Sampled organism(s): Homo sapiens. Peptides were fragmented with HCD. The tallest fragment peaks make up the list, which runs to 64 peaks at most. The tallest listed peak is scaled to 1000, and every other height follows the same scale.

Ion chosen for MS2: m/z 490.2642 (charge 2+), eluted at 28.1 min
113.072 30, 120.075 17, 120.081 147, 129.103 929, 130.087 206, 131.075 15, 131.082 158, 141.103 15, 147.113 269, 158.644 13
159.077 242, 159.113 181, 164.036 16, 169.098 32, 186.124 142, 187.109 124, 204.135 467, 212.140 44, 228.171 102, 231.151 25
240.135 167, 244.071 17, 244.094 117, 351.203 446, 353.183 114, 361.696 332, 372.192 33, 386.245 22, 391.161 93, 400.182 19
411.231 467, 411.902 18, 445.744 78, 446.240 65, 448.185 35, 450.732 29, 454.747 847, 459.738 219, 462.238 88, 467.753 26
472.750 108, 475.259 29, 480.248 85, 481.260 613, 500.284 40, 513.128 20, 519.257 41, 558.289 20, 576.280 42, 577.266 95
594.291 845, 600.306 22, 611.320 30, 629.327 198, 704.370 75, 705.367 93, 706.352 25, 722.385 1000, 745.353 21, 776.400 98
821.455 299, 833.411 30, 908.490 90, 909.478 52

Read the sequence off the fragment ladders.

From precursor m/z 490.2642 and charge 2+, the neutral mass comes to 978.514 Da.

y series, read from the C-terminus, beginning at water plus a proton (19.018):
y1 147.113: +128.095 = K
y2 204.135: +57.022 = G
y3 351.203: +147.068 = F
y4 480.248: +129.045 = E
y5 594.291: +114.043 = N
y6 722.385: +128.094 = K
y7 821.455: +99.070 = V
y8 908.490: +87.035 = S
Subtracting the last y ion from MH+: 71.03 = A

b series from the N-terminal end, starting value H+ (1.007):
b2 159.077: +158.070 = possibly A + S, or G + T
b4 386.245: +227.168 = possibly K + V
b5 500.284: +114.039 = N
b6 629.327: +129.043 = E
b7 776.400: +147.073 = F
b8 833.411: +57.011 = G
What remains between the final b ion and the whole peptide (MH+, less water)? 128.10 = K

The peptide in the match is ASVKNEFGK, at 978.513 Da by calculation.

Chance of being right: 99%
Ion assignments: [(120.081, "immonium F"), (129.103, "y1-H2O"), (130.087, "y1-NH3"), (131.082, "a2"), (147.113, "y1"), (159.077, "b2"), (186.124, "y2-H2O"), (187.109, "y2-NH3"), (204.135, "y2"), (228.171, "internal VK"), (240.135, "b3-H2O"), (244.094, "internal NE"), (351.203, "y3"), (353.183, "y6-NH3^2+"), (361.696, "y6^2+"), (372.192, "internal KNE"), (386.245, "b4"), (391.161, "internal NEF"), (411.231, "y7^2+"), (445.744, "y8-H2O^2+"), (448.185, "internal NEFG"), (454.747, "y8^2+"), (462.238, "y4-H2O"), (480.248, "y4"), (481.260, "parent-H2O^2+"), (500.284, "b5"), (519.257, "internal KNEF"), (576.280, "y5-H2O"), (577.266, "y5-NH3"), (594.291, "y5"), (611.320, "b6-H2O"), (629.327, "b6"), (704.370, "y6-H2O"), (705.367, "y6-NH3"), (722.385, "y6"), (776.400, "b7"), (821.455, "y7"), (833.411, "b8"), (908.490, "y8")]